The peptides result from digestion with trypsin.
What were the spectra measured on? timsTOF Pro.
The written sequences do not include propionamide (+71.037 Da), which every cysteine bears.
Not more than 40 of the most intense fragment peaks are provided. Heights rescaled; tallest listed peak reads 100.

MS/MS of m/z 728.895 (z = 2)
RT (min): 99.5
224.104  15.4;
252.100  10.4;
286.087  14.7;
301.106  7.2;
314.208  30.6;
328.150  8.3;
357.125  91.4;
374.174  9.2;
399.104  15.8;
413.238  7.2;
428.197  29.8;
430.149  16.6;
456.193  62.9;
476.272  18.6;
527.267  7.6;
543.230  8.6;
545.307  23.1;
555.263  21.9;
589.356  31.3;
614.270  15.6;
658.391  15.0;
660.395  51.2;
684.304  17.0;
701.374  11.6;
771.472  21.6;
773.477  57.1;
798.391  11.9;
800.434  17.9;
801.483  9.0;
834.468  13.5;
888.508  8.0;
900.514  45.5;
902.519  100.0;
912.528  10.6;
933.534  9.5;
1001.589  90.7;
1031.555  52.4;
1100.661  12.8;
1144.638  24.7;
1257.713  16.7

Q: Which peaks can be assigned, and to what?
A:
476.272  y4
589.356  y5
660.395  y6
773.477  y7
902.519  y8
1001.589  y9
1100.661  y10
286.087  b2
357.125  b3
456.193  b4
555.263  b5
684.304  b6
428.197  a4
527.267  a5
413.238  internal-VELA

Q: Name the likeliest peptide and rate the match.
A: (-17.03)-QCAVVELALDTIK
Estimated confidence: 0.99
Looks chimeric with: TVLIMELINNVAK (2+, m/z 729.43): b3 314.208, y5 545.307, y6 658.391, y7 771.472, y8 900.514, y9 1031.555, y10 1144.638